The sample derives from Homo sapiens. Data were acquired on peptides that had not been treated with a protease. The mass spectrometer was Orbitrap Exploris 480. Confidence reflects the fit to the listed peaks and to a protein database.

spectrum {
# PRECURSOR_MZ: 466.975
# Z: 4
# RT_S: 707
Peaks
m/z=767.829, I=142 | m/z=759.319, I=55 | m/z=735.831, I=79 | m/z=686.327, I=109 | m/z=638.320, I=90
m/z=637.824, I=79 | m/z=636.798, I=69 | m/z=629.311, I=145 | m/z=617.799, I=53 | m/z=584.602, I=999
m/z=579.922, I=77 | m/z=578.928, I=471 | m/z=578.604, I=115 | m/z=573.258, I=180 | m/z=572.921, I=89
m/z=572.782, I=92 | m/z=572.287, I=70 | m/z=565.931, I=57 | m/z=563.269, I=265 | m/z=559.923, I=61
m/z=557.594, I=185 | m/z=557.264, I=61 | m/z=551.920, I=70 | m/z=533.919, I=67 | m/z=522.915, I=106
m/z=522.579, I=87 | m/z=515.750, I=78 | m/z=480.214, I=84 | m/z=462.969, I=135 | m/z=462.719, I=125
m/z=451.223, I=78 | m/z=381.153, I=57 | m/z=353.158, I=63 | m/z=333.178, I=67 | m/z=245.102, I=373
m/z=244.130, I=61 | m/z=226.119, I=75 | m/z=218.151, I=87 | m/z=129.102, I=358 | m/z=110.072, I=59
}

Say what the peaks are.
* 110.072 = H immonium
* 218.151 = y2
* 333.178 = y3
* 381.153 = int GEGH
* 462.719 = precursor-NH3^4+
* 462.969 = precursor-NH3^4+ 13C
* 480.214 = y4
* 522.579 = y13^3+
* 522.915 = y13^3+ 13C
* 572.287 = b10^2+
* 584.602 = y15^3+
* 617.799 = y10^2+
* 629.311 = b11^2+
* 686.327 = y11^2+

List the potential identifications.
1. LGEGHHRVQENQM(ox)DKA (confidence 0.99)

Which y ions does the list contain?
y2, y3, y4, y10, y11, y13 and y15.

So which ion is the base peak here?
Ion y15^3+ is the peak at m/z 584.602: the last 15 residues (GEGHHRVQENQMDKA), charge 3+.